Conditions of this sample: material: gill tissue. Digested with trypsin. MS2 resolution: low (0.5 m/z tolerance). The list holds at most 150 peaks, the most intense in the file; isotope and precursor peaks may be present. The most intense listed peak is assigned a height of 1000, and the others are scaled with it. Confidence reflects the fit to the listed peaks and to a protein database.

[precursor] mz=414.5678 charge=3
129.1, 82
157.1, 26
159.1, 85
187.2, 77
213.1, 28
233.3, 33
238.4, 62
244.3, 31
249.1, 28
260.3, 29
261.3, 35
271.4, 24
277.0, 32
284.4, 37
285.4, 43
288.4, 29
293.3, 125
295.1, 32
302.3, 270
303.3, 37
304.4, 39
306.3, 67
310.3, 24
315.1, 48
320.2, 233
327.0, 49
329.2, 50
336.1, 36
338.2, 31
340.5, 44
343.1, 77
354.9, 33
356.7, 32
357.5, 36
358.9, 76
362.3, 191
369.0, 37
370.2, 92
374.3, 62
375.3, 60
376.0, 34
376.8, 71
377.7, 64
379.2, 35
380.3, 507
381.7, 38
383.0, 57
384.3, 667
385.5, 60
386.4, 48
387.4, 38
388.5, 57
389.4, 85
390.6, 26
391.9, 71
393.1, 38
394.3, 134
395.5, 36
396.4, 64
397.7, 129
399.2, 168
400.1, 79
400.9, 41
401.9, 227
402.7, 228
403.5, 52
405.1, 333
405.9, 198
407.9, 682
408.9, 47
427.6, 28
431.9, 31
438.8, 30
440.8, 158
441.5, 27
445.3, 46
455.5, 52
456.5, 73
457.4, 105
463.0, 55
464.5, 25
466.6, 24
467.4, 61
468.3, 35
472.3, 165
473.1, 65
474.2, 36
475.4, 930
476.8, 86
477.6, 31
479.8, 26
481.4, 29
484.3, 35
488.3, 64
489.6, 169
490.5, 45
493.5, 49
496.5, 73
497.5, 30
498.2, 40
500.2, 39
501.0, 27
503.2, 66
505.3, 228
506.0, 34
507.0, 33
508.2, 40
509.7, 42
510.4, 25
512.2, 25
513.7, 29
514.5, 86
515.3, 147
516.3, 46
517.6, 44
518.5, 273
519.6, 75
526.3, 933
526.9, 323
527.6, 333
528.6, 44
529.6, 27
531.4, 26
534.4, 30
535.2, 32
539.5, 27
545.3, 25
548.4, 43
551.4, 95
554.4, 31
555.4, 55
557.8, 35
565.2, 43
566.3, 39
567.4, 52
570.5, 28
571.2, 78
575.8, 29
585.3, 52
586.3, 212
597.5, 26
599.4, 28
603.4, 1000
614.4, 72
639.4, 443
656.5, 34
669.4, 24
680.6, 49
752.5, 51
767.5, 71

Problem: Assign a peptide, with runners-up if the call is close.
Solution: KFSYIQLNTK (0.98)

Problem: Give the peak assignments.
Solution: 129.1 -> y1-H2O; 293.3 -> y5-H2O++; 302.3 -> y5++; 320.2 -> b5++; 362.3 -> y3; 384.3 -> b6++; 457.4 -> y4-H2O; 475.4 -> y4; 526.3 -> b4; 586.3 -> y5-NH3; 603.4 -> y5; 639.4 -> b5

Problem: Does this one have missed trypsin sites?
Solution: The chain stayed uncut after K1, which makes 1.

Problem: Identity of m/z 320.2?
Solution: The ion observed at m/z 320.2 is b5++. It represents the first 5 residues (KFSYI), charge 2+.

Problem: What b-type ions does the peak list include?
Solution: b4, b5 and b6.

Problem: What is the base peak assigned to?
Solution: That's y5 at m/z 603.4, in other words the last 5 residues (QLNTK), charge 1+.